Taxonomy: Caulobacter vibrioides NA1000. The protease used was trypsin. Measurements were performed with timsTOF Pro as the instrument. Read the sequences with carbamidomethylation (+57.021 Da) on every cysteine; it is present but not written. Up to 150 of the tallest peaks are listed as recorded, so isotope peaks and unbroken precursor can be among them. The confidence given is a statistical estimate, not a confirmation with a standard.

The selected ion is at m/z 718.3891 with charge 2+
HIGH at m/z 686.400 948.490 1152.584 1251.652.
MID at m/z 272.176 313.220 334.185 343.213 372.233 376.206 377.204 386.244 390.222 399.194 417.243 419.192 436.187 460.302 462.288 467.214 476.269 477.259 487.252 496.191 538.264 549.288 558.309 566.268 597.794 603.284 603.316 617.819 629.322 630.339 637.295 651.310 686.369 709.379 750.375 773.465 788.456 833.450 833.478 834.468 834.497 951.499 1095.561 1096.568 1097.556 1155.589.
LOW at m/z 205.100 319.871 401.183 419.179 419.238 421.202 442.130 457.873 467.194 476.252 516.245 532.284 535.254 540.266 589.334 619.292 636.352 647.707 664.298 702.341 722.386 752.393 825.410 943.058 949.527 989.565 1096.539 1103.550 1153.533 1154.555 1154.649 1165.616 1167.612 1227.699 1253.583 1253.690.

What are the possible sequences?
#1 ALVGFDFPLGFPR 0.99

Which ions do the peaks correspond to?
- 272.176: y2+
- 417.243: y7++
- 419.192: int VGFD
- 419.238: y3+
- 467.194: int GFDF
- 476.269: y4+
- 603.316: b6+
- 617.819: y11-NH3++
- 686.400: y6+
- 709.379: precursor-H2O++
- 722.386: a7+
- 750.375: b7+
- 833.478: y7+
- 948.490: y8+
- 1095.561: y9+
- 1096.568: y9+ 13C
- 1152.584: y10+
- 1251.652: y11+

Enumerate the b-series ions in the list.
b6 and b7.

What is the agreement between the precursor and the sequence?
m/z calculated: 718.3903. Resulting error: -1.6 ppm.

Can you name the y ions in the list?
y2, y3, y4, y6, y7, y8, y9, y10 and y11.